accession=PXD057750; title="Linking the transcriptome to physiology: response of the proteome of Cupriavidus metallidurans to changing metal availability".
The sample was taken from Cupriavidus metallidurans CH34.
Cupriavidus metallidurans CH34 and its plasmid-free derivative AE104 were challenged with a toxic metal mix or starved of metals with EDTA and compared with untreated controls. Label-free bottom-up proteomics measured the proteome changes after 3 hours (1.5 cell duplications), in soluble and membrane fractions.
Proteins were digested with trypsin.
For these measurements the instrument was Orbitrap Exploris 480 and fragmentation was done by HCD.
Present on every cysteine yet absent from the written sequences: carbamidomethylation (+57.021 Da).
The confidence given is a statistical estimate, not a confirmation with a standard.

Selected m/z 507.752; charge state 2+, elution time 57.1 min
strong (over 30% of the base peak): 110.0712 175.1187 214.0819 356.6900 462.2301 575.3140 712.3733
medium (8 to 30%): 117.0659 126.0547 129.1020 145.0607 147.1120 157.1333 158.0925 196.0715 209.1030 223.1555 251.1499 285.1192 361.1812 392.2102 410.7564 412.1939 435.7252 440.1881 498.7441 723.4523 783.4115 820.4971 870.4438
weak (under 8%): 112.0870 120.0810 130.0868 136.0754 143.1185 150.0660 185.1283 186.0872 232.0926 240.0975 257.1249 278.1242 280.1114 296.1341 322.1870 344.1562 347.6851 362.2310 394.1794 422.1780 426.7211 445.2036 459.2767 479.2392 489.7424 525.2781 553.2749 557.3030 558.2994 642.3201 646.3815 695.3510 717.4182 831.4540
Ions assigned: 175.1187 is y1 +R | 361.1812 is y3 +GE | 462.2301 is y4 +T | 575.3140 is y5 +L | 712.3733 is y6 +H | 356.6900 is y6++ | 783.4115 is y7 +A | 392.2102 is y7++ | 870.4438 is y8 +S | 435.7252 is y8++ | 479.2392 is y9++ +S | 145.0607 is b2 +GS | 232.0926 is b3 +S | 440.1881 is b5 +AH | 553.2749 is b6 +L | 158.0925 is y1-NH3 | 344.1562 is y3-NH3 | 445.2036 is y4-NH3 | 557.3030 is y5-H2O | 695.3510 is y6-NH3 | 347.6851 is y6-H2O++ | 426.7211 is y8-H2O++ | 214.0819 is b3-H2O | 285.1192 is b4-H2O | 422.1780 is b5-H2O | 117.0659 is a2 | 412.1939 is a5 | 525.2781 is a6 | 498.7441 is p-H2O++ | 209.1030 is int. AH | 223.1555 is int. HL-CO | 251.1499 is int. HL | 278.1242 is int. SAH-H2O | 296.1341 is int. SAH | 322.1870 is int. AHL | 110.0712 is H immonium | 112.0870 is R-NH3 immonium
Ranking:
- GSSAHLTGER (confidence 99%)
Modifications: none | Intensity explained: 78% | Bond coverage: 8 of 9 | Protein: Extra-cytoplasmic Solute Receptor (bug, Q1LGY3) | Taxon: Cupriavidus metallidurans | Measured neutral mass: 1013.489 Da